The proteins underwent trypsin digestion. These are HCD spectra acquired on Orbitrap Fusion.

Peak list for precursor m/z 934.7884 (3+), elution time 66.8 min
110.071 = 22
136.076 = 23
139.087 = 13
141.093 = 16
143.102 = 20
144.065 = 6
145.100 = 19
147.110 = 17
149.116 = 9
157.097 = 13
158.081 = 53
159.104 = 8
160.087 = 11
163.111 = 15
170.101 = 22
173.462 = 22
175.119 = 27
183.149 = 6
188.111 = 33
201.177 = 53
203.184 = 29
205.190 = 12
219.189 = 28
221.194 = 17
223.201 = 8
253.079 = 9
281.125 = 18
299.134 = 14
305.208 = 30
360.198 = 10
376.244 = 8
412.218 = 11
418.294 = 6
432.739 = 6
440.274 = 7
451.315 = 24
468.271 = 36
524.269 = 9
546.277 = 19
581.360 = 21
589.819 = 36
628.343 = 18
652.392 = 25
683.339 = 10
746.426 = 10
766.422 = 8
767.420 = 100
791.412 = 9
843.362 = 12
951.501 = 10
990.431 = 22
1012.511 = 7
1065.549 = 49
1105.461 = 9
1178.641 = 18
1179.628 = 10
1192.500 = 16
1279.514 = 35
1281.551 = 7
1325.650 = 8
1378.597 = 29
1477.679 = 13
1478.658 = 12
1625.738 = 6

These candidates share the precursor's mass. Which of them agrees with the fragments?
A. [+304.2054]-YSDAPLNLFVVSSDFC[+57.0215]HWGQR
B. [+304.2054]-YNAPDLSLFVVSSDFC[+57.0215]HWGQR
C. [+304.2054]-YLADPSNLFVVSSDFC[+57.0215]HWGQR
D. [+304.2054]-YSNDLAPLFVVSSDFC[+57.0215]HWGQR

[+304.2054]-YLADPSNLFVVSSDFC[+57.0215]HWGQR, candidate C.

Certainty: secure, 99%
Assigned peaks:
y1 175.119
y3 360.198
y4 546.277
y5 683.339
y6 843.362
y7 990.431
y8 1105.461
y9 1192.500
y10 1279.514
y11 1378.597
y12 1477.679
b1 468.271
b2 581.360
b3 652.392
b4 767.420
b6 951.501
b7 1065.549
b8 1178.641
a1 440.274
internal PSN-H2O 281.125
internal PSN 299.134
internal PSNL 412.218
imm. H 110.071
imm. Y 136.076